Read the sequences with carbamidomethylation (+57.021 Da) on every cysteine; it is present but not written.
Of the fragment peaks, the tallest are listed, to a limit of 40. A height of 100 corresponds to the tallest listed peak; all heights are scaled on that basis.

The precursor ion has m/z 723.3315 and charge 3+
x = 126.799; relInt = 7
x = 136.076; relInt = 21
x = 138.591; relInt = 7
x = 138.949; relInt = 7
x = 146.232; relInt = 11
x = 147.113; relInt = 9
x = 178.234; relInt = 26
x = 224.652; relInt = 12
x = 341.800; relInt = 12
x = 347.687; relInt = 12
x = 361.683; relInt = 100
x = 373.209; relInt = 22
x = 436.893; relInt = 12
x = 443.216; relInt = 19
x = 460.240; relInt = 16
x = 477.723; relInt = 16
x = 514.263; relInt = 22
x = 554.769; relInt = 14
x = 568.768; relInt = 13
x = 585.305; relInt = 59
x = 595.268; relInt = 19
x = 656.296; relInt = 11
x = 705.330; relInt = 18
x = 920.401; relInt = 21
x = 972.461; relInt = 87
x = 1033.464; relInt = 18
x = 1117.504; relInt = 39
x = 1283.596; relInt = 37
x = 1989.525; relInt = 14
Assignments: 147.113 (y1 +K) | 373.209 (y3 +PE) | 460.240 (y4 +S) | 1033.464 (y9) | 514.263 (b4) | 585.305 (b5 +A) | 361.683 (b6^2 +H) | 443.216 (b7^2 +Y) | 972.461 (b8 +S) | 705.330 (b6-NH3) | 477.723 (b8-H2O^2) | 1117.504 (b9-H2O) | 136.076 (immonium Y)
Proposed peptide: RIEDAHYSYLETDDSPEK
Chance of being right: 0.99
Mods: none
Theoretical neutral mass: 2166.9706 Da
Error: +1.0 ppm
Explained intensity: 66%
Bonds covered: 9 of 17
Observed mass: 2166.973 Da

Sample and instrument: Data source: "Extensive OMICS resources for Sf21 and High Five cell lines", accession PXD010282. The study covers Spodoptera frugiperda and Trichoplusia ni. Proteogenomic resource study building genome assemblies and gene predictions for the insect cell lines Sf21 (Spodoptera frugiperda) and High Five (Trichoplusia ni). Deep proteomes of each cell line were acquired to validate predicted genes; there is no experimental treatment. Recorded for this sample: strain: High Five; material: cells; extract: tryptic peptides, high pH reversed-phase prefractionated; method: MaxQuant Andromeda peak list, HCD FTMS. Enzymatic digestion was performed using trypsin. Fragment peaks have been charge-reduced to 1+ wherever their charge could be determined.